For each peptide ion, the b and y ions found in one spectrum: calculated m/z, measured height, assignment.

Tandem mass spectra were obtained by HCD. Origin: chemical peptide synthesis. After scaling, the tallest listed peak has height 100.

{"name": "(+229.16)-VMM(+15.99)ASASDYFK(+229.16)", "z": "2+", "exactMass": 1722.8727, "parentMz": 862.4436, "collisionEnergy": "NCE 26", "masses": [329.239, 376.276, 460.279, 523.344, 607.315, 678.352, 686.407, 698.328, 765.384, 801.434, 836.421, 888.466, 923.453, 959.504, 1038.480, 1046.536, 1117.573, 1264.608, 1395.649], "heights": [65, 60, 33, 18, 13, 13, 100, 6, 7, 10, 9, 22, 7, 18, 50, 25, 27, 10, 27], "label": ["b1", "y1", "b2", "y2", "b3", "b4", "y3", "y10^2", "b5", "y4", "b6", "y5", "b7", "y6", "b8", "y7", "y8", "y9", "y10"]}

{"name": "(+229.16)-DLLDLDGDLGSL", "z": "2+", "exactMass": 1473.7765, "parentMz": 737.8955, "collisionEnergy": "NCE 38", "masses": [132.102, 219.134, 276.155, 345.197, 458.281, 571.365, 686.392, 799.476, 914.503, 971.525, 1086.552, 1199.636, 1256.657], "heights": [17, 20, 3, 12, 22, 34, 100, 24, 28, 6, 99, 5, 4], "label": ["y1", "y2", "y3", "b1", "b2", "b3", "b4", "b5", "b6", "b7", "b8", "b9", "b10"]}

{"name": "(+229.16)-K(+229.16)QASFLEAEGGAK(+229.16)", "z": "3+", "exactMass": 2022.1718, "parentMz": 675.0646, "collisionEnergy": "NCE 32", "masses": [294.218, 358.247, 376.276, 393.766, 437.282, 447.313, 504.334, 510.816, 561.356, 567.358, 587.428, 631.879, 667.398, 690.398, 715.487, 731.919, 760.430, 761.435, 786.524, 788.940, 824.459, 873.556, 890.478, 1003.562, 1020.624, 1133.708, 1150.631, 1237.663, 1262.751, 1308.700, 1333.788, 1436.758, 1462.831], "heights": [2, 5, 19, 11, 21, 8, 18, 49, 66, 52, 4, 100, 53, 33, 2, 46, 15, 40, 2, 10, 7, 3, 27, 11, 6, 4, 3, 3, 4, 2, 2, 1, 1], "label": ["b1^2", "b2^2", "y1", "b3^2", "b4^2", "y2", "y3", "b5^2", "y4", "b6^2", "b1", "b7^2", "b8^2", "y5", "b2", "b9^2", "b10^2", "y6", "b3", "b11^2", "b12^2", "b4", "y7", "y8", "b5", "b6", "y9", "y10", "b7", "y11", "b8", "y12", "b9"]}

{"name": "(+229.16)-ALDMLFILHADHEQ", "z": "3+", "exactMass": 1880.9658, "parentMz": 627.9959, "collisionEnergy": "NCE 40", "masses": [147.076, 276.119, 301.207, 368.654, 413.178, 414.291, 528.205, 529.318, 599.242, 642.373, 660.359, 677.891, 735.405, 736.301, 773.443, 849.385, 920.511, 962.469, 1033.595, 1109.537, 1146.679], "heights": [11, 3, 10, 6, 14, 8, 9, 100, 13, 3, 86, 1, 5, 13, 72, 7, 44, 2, 10, 2, 5], "label": ["y1", "y2", "b1", "y6^2", "y3", "b2", "y4", "b3", "y5", "b9^2", "b4", "b10^2", "b11^2", "y6", "b5", "y7", "b6", "y8", "b7", "y9", "b8"]}

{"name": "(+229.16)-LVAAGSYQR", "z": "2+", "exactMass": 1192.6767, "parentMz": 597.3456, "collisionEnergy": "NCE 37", "masses": [175.119, 303.178, 343.254, 442.323, 466.241, 513.360, 553.273, 584.397, 610.294, 641.418, 681.331, 728.450, 752.369, 851.437, 891.514, 1019.572], "heights": [76, 7, 93, 55, 4, 46, 3, 36, 17, 44, 25, 84, 73, 100, 22, 24], "label": ["y1", "y2", "b1", "b2", "y3", "b3", "y4", "b4", "y5", "b5", "y6", "b6", "y7", "y8", "b7", "b8"]}

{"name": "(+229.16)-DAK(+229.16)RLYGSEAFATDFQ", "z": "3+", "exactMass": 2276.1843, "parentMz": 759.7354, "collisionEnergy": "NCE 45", "masses": [147.076, 294.145, 345.197, 387.250, 416.234, 465.300, 521.842, 631.885, 675.401, 739.922, 773.492, 775.441, 848.975, 884.493, 992.531], "heights": [100, 18, 25, 3, 6, 8, 2, 5, 7, 52, 1, 18, 7, 1, 2], "label": ["y1", "y2", "b1", "b3^2", "b2", "b4^2", "b5^2", "b7^2", "b8^2", "b9^2", "b3", "b10^2", "b11^2", "b12^2", "b14^2"]}

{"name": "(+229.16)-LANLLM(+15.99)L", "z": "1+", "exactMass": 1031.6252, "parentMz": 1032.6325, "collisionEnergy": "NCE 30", "masses": [279.137, 343.254, 392.221, 414.291, 528.334, 641.418, 690.385, 754.502, 901.538], "heights": [5, 26, 3, 29, 55, 87, 1, 100, 18], "label": ["y2", "b1", "y3", "b2", "b3", "b4", "y6", "b5", "b6"]}

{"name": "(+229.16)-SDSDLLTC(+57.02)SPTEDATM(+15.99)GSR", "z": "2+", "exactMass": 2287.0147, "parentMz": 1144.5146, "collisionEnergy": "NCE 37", "masses": [175.119, 262.151, 317.202, 319.172, 432.229, 519.261, 634.288, 638.293, 747.372, 860.456, 961.504, 1121.535, 1208.567, 1650.737], "heights": [13, 3, 7, 9, 30, 7, 100, 3, 34, 25, 10, 6, 5, 2], "label": ["y1", "y2", "b1", "y3", "b2", "b3", "b4", "y6", "b5", "b6", "b7", "b8", "b9", "b13"]}

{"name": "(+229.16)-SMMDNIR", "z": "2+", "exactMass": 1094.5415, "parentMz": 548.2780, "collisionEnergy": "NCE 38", "masses": [175.119, 288.203, 317.202, 402.246, 448.243, 517.273, 579.283, 648.313, 694.310, 779.354, 808.353, 921.437], "heights": [96, 11, 20, 100, 27, 5, 18, 4, 61, 7, 41, 9], "label": ["y1", "y2", "b1", "y3", "b2", "y4", "b3", "y5", "b4", "y6", "b5", "b6"]}

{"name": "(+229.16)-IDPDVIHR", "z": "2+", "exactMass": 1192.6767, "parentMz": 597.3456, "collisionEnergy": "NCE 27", "masses": [175.119, 312.178, 343.254, 425.262, 458.281, 510.290, 524.330, 670.361, 736.410, 769.429, 851.437, 882.513, 1019.572], "heights": [30, 2, 10, 2, 100, 4, 48, 37, 70, 4, 5, 6, 11], "label": ["y1", "y2", "b1", "y3", "b2", "b7^2", "y4", "b4", "y6", "b5", "y7", "b6", "b7"]}